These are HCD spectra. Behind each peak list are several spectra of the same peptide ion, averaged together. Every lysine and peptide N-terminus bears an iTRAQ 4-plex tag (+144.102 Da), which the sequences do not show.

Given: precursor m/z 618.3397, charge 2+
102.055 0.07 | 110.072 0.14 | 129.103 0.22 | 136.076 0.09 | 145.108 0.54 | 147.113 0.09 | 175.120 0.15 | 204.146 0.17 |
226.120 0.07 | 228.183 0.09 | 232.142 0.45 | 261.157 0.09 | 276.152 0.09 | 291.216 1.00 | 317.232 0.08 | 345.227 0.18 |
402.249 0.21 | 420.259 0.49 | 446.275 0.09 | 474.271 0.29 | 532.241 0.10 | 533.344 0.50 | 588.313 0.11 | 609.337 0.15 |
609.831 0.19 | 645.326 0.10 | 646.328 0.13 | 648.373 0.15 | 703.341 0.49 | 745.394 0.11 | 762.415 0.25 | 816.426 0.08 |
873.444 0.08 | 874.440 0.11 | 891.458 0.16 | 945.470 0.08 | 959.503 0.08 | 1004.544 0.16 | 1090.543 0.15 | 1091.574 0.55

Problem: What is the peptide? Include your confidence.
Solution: SLENDIEK
Probability: 99%

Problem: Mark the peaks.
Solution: 291.216 = y(1) | 145.108 = whole tag | 533.344 = y(3) | 420.259 = y(2) | 703.341 = b(5) | 232.142 = b(1) | 474.271 = b(3) | 762.415 = y(5) | 402.249 = y(2)-H2O | 609.831 = p-NH3^2 | 345.227 = b(2) | 204.146 = a(1) | 891.458 = y(6) | 1004.544 = y(7) | 609.337 = p-H2O^2 | 648.373 = y(4) | 588.313 = b(4) | 874.440 = y(6)-NH3 | 745.394 = y(5)-NH3 | 446.275 = a(3) | 816.426 = b(6) | 317.232 = a(2) | 873.444 = y(6)-H2O | 945.470 = b(7) | 102.055 = immonium E

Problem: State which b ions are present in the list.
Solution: b1, b2, b3, b4, b5, b6 and b7.

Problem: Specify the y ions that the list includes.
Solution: y1, y2, y3, y4, y5, y6 and y7.